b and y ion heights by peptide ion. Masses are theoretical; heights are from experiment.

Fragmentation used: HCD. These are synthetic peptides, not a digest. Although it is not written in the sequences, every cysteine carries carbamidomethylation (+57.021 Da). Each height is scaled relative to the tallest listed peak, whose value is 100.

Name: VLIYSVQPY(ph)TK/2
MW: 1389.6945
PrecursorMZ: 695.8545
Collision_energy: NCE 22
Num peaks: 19
213.160 74 b2
248.160 3 y2
326.244 54 b3
489.307 19 b4
491.190 2 y3
533.236 11 y8^2
576.339 11 b5
588.243 100 y4
589.778 66 y9^2
646.320 10 y10^2
675.408 17 b6
716.302 23 y5
803.466 26 b7
815.370 25 y6
902.402 75 y7
1065.465 99 y8
1143.549 1 b9
1178.549 45 y9
1291.633 2 y10

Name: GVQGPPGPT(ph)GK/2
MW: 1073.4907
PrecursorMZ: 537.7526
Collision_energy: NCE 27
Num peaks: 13
147.113 29 y1
157.097 52 b2
204.134 7 y2
285.156 39 b3
342.177 32 b4
367.168 10 y7^2
459.708 54 y9^2
482.201 5 y4
539.223 26 y5
636.275 28 y6
690.357 8 b8
733.328 63 y7
790.349 100 y8

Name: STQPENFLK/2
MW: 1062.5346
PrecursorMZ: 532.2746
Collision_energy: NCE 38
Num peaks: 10
147.113 31 y1
189.087 21 b2
260.197 21 y2
317.146 2 b3
374.205 6 y6^2
407.265 18 y3
521.308 31 y4
650.351 17 y5
747.404 100 y6
875.462 2 y7

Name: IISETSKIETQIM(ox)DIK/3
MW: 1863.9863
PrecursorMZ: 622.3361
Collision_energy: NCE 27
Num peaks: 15
147.113 3 y1
227.175 11 b2
260.197 5 y2
522.259 2 y4
617.839 1 y10^2
635.343 2 y5
661.355 3 y11^2
711.879 8 y12^2
763.402 1 y6
776.400 5 y13^2
819.916 100 y14^2
864.450 3 y7
876.458 13 y15^2
993.492 5 y8
1106.576 4 y9

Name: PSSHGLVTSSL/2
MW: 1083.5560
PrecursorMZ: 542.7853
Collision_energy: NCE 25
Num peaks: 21
132.102 37 y1
185.092 4 b2
219.134 100 y2
290.148 2 b6^2
306.166 34 y3
339.682 13 b7^2
390.206 28 b8^2
407.214 35 y4
409.183 13 b4
433.722 30 b9^2
466.204 6 b5
477.238 50 b10^2
506.282 21 y5
579.289 54 b6
676.388 6 y7
678.357 95 b7
779.405 49 b8
866.437 52 b9
900.479 2 y9
953.469 38 b10
987.511 5 y10

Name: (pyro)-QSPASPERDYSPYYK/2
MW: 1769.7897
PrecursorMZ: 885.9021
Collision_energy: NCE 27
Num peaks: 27
147.113 33 y1
296.124 8 b3
310.176 72 y2
367.161 14 b4
454.193 12 b5
473.239 6 y3
546.261 4 y8^2
570.292 66 y4
601.260 8 b11^2
649.786 5 b12^2
657.324 12 y5
659.309 11 y10^2
702.825 12 y11^2
731.318 5 b13^2
786.870 20 y13^2
820.388 23 y6
836.390 6 b8
935.415 4 y7
951.417 32 b9
1091.516 5 y8
1114.480 20 b10
1201.512 100 b11
1298.565 2 b12
1317.611 16 y10
1404.643 3 y11
1461.628 67 b13
1624.691 25 b14

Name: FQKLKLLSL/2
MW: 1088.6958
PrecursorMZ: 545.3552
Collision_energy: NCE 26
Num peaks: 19
132.102 16 y1
219.134 48 y2
276.134 61 b2
332.218 5 y3
404.229 5 b3
407.792 8 y7^2
436.292 20 b7^2
445.302 4 y4
471.821 13 y8^2
479.808 32 b8^2
517.313 11 b4
573.397 14 y5
645.408 7 b5
686.481 32 y6
758.492 10 b6
814.576 100 y7
871.576 36 b7
942.635 3 y8
958.608 5 b8

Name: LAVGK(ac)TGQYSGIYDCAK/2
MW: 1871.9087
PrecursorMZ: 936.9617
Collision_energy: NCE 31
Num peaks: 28
147.113 11 y1
185.128 51 b2
218.150 11 y2
284.197 12 b3
341.218 18 b4
378.181 45 y3
493.208 45 y4
511.324 11 b5
612.372 6 b6
656.271 88 y5
766.856 4 y13^2
769.355 14 y6
795.367 4 y14^2
797.452 6 b8
826.376 51 y7
844.901 6 y15^2
913.408 81 y8
960.515 1 b9
1047.547 2 b10
1076.472 73 y9
1104.568 1 b11
1204.530 14 y10
1217.652 1 b12
1261.552 95 y11
1362.599 100 y12
1532.705 9 y13
1589.726 28 y14
1688.795 3 y15

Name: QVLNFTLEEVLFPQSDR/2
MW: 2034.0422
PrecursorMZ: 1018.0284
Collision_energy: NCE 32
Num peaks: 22
175.119 19 y1
228.134 41 b2
290.146 2 y2
341.218 12 b3
377.178 6 y3
455.261 5 b4
505.237 3 y4
602.289 100 y5
703.377 3 b6
749.358 51 y6
862.442 34 y7
945.504 2 b8
961.510 28 y8
1074.547 3 b9
1090.553 25 y9
1173.615 1 b10
1219.595 36 y10
1332.679 29 y11
1433.727 35 y12
1580.796 12 y13
1694.838 12 y14
1807.922 8 y15

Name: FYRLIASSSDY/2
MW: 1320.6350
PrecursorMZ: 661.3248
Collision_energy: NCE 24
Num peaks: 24
182.081 100 y1
297.108 90 y2
311.139 5 b2
382.726 2 b6^2
384.140 23 y3
426.242 4 b7^2
467.240 13 b3
469.758 7 b8^2
471.172 20 y4
513.274 1 b9^2
558.204 21 y5
570.788 40 b10^2
580.324 15 b4
629.241 27 y6
693.408 90 b5
742.325 3 y7
764.445 73 b6
851.477 50 b7
855.409 3 y8
938.509 35 b8
1011.511 9 y9
1025.542 51 b9
1140.568 76 b10
1174.574 2 y10

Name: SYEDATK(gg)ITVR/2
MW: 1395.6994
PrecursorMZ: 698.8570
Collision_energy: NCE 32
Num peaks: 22
175.119 19 y1
251.103 54 b2
274.187 11 y2
365.732 1 y5^2
375.235 44 y3
380.145 10 b3
416.256 7 y6^2
451.775 4 y7^2
488.319 48 y4
495.172 11 b4
509.288 3 y8^2
566.209 3 b5
573.809 5 y9^2
655.341 4 y10^2
667.257 3 b6
730.457 46 y5
831.505 76 y6
902.542 64 y7
909.395 2 b7
1017.569 100 y8
1022.479 1 b8
1146.611 95 y9

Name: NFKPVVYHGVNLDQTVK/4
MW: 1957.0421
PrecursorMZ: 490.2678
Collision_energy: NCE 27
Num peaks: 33
147.113 16 y1
238.147 2 y4^2
246.181 8 y2
262.119 8 b2
295.661 3 y5^2
329.180 2 b8^3
347.229 16 y3
352.203 5 y6^2
390.214 3 b3
419.224 2 b11^3
475.287 33 y4
487.266 1 b4
493.266 4 b8^2
521.777 14 b9^2
523.619 4 y14^3
555.799 3 y10^2
566.318 3 y15^3
571.311 21 b10^2
586.335 6 b5
590.314 48 y5
615.340 4 y16^3
628.333 100 b11^2
637.330 6 y11^2
684.875 19 b12^2
686.865 6 y12^2
703.398 6 y6
736.399 2 y13^2
742.388 8 b13^2
784.925 9 y14^2
817.441 2 y7
848.466 3 b7
973.531 2 y9
985.525 1 b8

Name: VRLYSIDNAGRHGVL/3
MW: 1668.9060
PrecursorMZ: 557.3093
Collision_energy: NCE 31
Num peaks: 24
132.102 47 y1
231.170 11 y2
256.177 6 b2
310.182 7 b5^2
355.209 26 y7^2
412.230 44 y8^2
425.251 7 y4
469.744 57 y9^2
481.259 26 b8^2
516.777 14 b9^2
526.286 11 y10^2
532.324 16 b4
619.356 100 b5
623.339 22 b11^2
638.373 55 y6
691.868 20 b12^2
709.410 53 y7
720.379 79 b13^2
732.440 67 b6
769.913 39 b14^2
823.453 16 y8
847.467 53 b7
938.480 42 y9
961.510 19 b8

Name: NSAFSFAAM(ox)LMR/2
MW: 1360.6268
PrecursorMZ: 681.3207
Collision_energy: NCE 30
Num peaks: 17
175.119 14 y1
202.082 91 b2
273.119 88 b3
306.159 10 y2
419.243 9 y3
420.188 8 b4
428.214 2 y7^2
507.220 2 b5
545.265 1 y9^2
566.279 12 y4
637.316 36 y5
708.353 53 y6
725.325 1 b7
855.422 51 y7
942.454 100 y8
1089.522 72 y9
1160.559 23 y10